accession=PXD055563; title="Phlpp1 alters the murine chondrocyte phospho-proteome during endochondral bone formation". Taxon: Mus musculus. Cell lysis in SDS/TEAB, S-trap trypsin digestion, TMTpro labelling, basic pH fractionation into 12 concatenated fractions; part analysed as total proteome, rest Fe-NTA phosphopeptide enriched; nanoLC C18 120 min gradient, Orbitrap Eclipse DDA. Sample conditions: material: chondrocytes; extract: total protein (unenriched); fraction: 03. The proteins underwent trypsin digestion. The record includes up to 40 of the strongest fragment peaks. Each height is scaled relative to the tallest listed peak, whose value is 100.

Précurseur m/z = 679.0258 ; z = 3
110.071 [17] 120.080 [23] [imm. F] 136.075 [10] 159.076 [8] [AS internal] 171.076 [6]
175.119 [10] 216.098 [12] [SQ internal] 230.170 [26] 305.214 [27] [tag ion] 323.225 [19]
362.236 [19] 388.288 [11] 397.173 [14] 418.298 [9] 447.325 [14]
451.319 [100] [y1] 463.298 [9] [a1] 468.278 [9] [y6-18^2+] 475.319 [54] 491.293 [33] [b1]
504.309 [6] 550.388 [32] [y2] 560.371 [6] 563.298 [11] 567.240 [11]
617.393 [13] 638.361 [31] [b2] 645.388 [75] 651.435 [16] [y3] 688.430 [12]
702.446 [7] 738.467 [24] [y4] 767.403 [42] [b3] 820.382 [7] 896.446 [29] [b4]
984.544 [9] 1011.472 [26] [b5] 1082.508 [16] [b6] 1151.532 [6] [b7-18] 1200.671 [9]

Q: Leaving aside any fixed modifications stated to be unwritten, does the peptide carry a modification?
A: The answer is yes: a TMTpro tag on the N-terminus, deamidation on N5 and a TMTpro tag on K12.

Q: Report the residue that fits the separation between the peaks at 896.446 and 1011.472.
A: A residue mass of 115.027, that of asparagine (N) with deamidation, matches the observed gap of 115.026.

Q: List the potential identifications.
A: {"[TMTpro]-WFEEN[Deamidated]ASQSTVK[TMTpro]": "99%"}

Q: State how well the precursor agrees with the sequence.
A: Calc. m/z 679.0258, error 0.0 ppm.

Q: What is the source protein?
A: Interleukin enhancer-binding factor 2 (Ilf2, Q9CXY6), residues 210 to 221.

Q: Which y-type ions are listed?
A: y1, y2, y3 and y4.